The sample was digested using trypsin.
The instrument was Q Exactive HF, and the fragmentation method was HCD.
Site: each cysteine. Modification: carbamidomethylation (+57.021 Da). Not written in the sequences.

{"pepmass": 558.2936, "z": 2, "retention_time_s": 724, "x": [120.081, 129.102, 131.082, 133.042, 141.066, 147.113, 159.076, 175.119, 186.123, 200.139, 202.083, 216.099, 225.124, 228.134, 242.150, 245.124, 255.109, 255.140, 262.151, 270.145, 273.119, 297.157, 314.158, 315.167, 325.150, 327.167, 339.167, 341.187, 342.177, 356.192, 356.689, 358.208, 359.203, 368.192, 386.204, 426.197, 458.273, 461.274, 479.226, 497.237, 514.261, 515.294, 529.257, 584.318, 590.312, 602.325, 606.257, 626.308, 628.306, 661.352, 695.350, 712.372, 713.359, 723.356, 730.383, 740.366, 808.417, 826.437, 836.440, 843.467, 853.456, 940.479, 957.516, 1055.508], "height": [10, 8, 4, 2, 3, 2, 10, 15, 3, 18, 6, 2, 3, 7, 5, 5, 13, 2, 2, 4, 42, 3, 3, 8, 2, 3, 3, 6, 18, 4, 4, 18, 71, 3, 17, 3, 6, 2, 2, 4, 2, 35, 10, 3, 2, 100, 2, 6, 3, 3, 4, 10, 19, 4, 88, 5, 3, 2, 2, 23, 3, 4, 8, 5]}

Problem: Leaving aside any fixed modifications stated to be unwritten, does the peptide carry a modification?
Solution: The answer is no.

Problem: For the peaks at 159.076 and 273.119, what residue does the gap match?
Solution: It works out to 114.043, which fits asparagine (N) (residue mass 114.043).

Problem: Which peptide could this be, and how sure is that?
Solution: ASNLQSGVPSR 0.99

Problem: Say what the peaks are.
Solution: a2 at 131.082, b2-H2O at 141.066, b2 at 159.076, y1 at 175.119, internal-NL-CO at 200.139, internal-SN at 202.083, internal-QS at 216.099, internal-NL at 228.134, internal-LQ at 242.150, a3 at 245.124, b3-H2O at 255.109, y2 at 262.151, b3 at 273.119, internal-SNL-H2O at 297.157, internal-SNL at 315.167, y3-NH3 at 342.177, internal-NLQ at 356.192, y7-H2O^2 at 356.689, a4 at 358.208, y3 at 359.203, b4-H2O at 368.192, b4 at 386.204, y4 at 458.273, b5-NH3 at 497.237, b5 at 514.261, y5 at 515.294, y6-H2O at 584.318, y6 at 602.325, y7-H2O at 712.372, y7-NH3 at 713.359, y7 at 730.383, y8-NH3 at 826.437, y8 at 843.467, y9-NH3 at 940.479, y9 at 957.516

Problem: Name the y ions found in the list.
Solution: y1, y2, y3, y4, y5, y6, y7, y8 and y9.